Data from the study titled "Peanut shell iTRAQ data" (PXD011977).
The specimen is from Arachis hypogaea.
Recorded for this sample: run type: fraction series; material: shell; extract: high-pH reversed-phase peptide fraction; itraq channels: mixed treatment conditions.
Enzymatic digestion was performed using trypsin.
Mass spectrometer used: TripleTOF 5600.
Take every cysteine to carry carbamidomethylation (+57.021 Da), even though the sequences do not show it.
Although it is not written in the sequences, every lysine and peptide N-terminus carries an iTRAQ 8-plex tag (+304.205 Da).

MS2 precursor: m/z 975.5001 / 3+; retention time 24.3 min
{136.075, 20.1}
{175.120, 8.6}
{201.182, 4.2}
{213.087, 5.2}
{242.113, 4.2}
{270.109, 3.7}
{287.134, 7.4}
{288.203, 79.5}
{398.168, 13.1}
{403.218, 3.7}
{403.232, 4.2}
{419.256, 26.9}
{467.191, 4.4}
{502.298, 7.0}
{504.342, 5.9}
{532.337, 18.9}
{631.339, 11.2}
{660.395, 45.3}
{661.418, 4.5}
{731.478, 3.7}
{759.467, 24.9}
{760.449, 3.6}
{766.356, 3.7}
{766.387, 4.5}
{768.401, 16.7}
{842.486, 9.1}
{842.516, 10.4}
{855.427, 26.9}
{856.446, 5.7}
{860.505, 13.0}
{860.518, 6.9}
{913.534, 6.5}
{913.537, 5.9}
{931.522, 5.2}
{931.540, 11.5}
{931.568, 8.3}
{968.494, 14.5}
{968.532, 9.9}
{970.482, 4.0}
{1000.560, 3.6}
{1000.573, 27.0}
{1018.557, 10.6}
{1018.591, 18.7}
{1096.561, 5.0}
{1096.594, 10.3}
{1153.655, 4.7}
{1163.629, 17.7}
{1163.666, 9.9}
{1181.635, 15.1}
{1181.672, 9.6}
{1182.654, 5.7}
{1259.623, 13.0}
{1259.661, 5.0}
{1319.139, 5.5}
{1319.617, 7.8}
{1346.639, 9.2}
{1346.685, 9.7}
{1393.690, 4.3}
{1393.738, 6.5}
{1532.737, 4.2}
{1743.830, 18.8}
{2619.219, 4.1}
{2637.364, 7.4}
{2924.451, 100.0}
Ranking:
#1 NLQVTASYPDGQSYQLSHEVDLR, 0.99
PTMs: only the fixed ones; Chemical formula: C120[13C]7H198N35[15N]O43; Monoisotopic mass: 2923.4619 Da; Matched intensity: 76%; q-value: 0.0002; Protein match: Mannose glucose binding lectin (Q5UIQ0); Measured neutral mass: 2923.478 Da; Order not fixed by the main ion series: P9-D10, G11-Q12
Fragment assignments:
{136.075, 20.1} <imm(Y)>
{175.120, 8.6} <y1>
{201.182, 4.2} <n/a>
{213.087, 5.2} <int PD>
{242.113, 4.2} <n/a>
{270.109, 3.7} <int PDG>
{287.134, 7.4} <n/a>
{288.203, 79.5} <y2>
{398.168, 13.1} <int PDGQ>
{403.218, 3.7} <n/a>
{403.232, 4.2} <y3>
{419.256, 26.9} <b1>
{467.191, 4.4} <n/a>
{502.298, 7.0} <y4>
{504.342, 5.9} <a2>
{532.337, 18.9} <b2>
{631.339, 11.2} <y5>
{660.395, 45.3} <b3>
{661.418, 4.5} <n/a>
{731.478, 3.7} <n/a>
{759.467, 24.9} <b4>
{760.449, 3.6} <n/a>
{766.356, 3.7} <n/a>
{766.387, 4.5} <y13(2+)>
{768.401, 16.7} <y6>
{842.486, 9.1} <n/a>
{842.516, 10.4} <b5-H2O>
{855.427, 26.9} <y7>
{856.446, 5.7} <n/a>
{860.505, 13.0} <n/a>
{860.518, 6.9} <b5>
{913.534, 6.5} <n/a>
{913.537, 5.9} <b6-H2O>
{931.522, 5.2} <n/a>
{931.540, 11.5} <b6>
{931.568, 8.3} <n/a>
{968.494, 14.5} <n/a>
{968.532, 9.9} <y8>
{970.482, 4.0} <n/a>
{1000.560, 3.6} <n/a>
{1000.573, 27.0} <b7-H2O>
{1018.557, 10.6} <n/a>
{1018.591, 18.7} <b7>
{1096.561, 5.0} <y9>
{1096.594, 10.3} <n/a>
{1153.655, 4.7} <a8>
{1163.629, 17.7} <b8-H2O>
{1163.666, 9.9} <n/a>
{1181.635, 15.1} <b8>
{1181.672, 9.6} <n/a>
{1182.654, 5.7} <n/a>
{1259.623, 13.0} <y10>
{1259.661, 5.0} <n/a>
{1319.139, 5.5} <b21(2+)>
{1319.617, 7.8} <n/a>
{1346.639, 9.2} <n/a>
{1346.685, 9.7} <y11>
{1393.690, 4.3} <n/a>
{1393.738, 6.5} <b10>
{1532.737, 4.2} <n/a>
{1743.830, 18.8} <y15>
{2619.219, 4.1} <b21-H2O>
{2637.364, 7.4} <n/a>
{2924.451, 100.0} <precursor>